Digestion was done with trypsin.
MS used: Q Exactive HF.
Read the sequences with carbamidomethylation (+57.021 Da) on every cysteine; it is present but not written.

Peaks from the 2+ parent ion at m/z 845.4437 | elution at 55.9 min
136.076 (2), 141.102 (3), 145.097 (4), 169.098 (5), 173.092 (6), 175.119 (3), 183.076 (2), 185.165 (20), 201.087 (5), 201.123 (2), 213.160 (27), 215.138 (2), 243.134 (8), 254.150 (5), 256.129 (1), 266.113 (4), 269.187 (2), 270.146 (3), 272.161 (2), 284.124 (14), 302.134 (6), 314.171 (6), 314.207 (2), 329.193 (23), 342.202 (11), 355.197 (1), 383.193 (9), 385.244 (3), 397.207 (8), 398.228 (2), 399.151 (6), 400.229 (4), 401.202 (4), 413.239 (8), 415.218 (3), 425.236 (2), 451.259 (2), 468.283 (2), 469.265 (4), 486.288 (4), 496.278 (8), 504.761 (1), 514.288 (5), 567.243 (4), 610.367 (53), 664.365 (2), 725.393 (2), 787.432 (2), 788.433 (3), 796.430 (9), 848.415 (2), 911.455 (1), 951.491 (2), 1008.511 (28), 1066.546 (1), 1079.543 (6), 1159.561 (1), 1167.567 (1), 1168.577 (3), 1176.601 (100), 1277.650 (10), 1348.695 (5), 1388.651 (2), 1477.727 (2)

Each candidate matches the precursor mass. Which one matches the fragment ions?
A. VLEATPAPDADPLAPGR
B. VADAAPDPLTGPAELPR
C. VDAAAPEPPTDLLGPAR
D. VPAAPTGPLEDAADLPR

Choice A, VLEATPAPDADPLAPGR. Matching b and y ions: 18 for A, 4 for B, 3 for C and 1 for D.

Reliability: firm, 99%
Marked peaks:
141.102 internal-PA-CO
145.097 internal-AT-CO
169.098 internal-PA
173.092 internal-AT
175.119 y1
183.076 internal-EA-H2O
185.165 a2
201.087 internal-EA
213.160 b2
215.138 internal-LE-CO
243.134 internal-LE
270.146 internal-ATP
284.124 internal-APD
302.134 internal-EAT
314.171 internal-LEA
314.207 a3
329.193 y3
342.202 b3
385.244 a4
397.207 internal-ADPL
399.151 internal-PDAD
400.229 y4
413.239 b4
415.218 internal-LEAT
496.278 b5-H2O
504.761 y10++
514.288 b5
567.243 internal-PAPDAD
610.367 y6
664.365 b7-H2O
725.393 y7
796.430 y8
911.455 y9
1008.511 y10
1079.543 y11
1159.561 b12-H2O
1176.601 y12
1277.650 y13
1348.695 y14
1477.727 y15